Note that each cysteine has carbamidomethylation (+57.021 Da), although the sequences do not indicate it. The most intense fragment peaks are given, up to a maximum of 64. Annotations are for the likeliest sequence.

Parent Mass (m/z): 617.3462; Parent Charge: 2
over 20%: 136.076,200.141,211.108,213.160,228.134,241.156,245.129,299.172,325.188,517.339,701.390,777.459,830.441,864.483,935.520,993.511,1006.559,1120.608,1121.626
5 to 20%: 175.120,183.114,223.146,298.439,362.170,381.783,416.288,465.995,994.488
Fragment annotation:
* 136.076 = imm(Y)
* 200.141 = a2
* 211.108 = b2-17
* 213.160 = int VL
* 228.134 = b2
* 299.172 = b3
* 362.170 = int PYT
* 416.288 = y4
* 517.339 = y5
* 777.459 = y7
* 864.483 = y8
* 935.520 = y9
* 1006.559 = y10
* 1120.608 = y11
Peptide candidates: {"INAASPYTGVLK": "99%"}
Molecular formula: C56H92N14O17; Monoisotopic mass: 1232.6765 Da; Bond coverage: 7 of 11; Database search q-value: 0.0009

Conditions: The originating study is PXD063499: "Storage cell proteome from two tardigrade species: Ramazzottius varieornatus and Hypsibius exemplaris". Species listed for the study: Ramazzottius varieornatus and Hypsibius exemplaris. Digestion of the proteins employed trypsin. Mass spectrometer Orbitrap Exploris 480, fragmentation HCD.